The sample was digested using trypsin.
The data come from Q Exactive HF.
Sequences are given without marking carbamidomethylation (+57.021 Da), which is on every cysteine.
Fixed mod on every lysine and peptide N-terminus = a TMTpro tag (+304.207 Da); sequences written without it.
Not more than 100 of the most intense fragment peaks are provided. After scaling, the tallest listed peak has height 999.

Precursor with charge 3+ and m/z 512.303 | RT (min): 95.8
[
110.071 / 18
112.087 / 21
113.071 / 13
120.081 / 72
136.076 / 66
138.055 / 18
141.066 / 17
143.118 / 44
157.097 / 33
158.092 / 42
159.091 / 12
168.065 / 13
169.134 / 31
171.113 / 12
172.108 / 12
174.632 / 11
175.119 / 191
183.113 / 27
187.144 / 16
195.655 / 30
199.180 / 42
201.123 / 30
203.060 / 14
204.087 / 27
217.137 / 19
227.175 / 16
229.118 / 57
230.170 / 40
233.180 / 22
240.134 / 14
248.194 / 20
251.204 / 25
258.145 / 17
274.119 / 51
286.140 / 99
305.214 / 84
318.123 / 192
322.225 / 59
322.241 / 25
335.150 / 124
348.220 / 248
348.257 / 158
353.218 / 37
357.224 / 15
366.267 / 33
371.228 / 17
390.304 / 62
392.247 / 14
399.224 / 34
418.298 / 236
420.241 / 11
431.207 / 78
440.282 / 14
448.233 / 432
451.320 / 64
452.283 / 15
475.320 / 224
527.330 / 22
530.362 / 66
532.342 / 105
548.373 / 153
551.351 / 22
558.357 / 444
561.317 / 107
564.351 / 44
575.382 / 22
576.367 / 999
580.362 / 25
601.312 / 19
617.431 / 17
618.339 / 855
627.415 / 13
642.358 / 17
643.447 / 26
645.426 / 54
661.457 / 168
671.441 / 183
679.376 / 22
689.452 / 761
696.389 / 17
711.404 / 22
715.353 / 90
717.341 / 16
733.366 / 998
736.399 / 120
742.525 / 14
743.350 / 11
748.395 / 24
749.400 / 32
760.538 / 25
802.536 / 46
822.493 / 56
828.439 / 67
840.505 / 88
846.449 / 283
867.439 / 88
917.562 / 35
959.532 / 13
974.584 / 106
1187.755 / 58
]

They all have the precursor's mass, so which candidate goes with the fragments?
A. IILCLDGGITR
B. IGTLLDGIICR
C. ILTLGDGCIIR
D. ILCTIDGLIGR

Choose B, IGTLLDGIICR. The b and y ion matches total 2 for A, 15 for B, 8 for C and 2 for D.

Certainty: 99%
Explained peaks:
* 112.09 = immonium R-17
* 143.12 = internal-GI-28
* 158.09 = y1-17
* 171.11 = internal-GI
* 175.12 = y1
* 199.18 = internal-LL-28
* 201.12 = internal-LD-28
* 227.18 = internal-LL
* 229.12 = internal-LD
* 274.12 = internal-IC
* 286.14 = internal-LDG
* 305.21 = cleaved tag
* 318.12 = y2-17
* 335.15 = y2
* 390.30 = a1
* 399.22 = internal-LLDG
* 418.30 = b1
* 431.21 = y3-17
* 448.23 = y3
* 475.32 = b2
* 548.37 = a3
* 558.36 = b3-18
* 561.32 = y4
* 576.37 = b3
* 601.31 = y5-17
* 618.34 = y5
* 661.46 = a4
* 671.44 = b4-18
* 689.45 = b4
* 715.35 = y6-18
* 733.37 = y6
* 802.54 = b5
* 828.44 = y7-18
* 846.45 = y7
* 917.56 = b6
* 959.53 = y8
* 974.58 = b7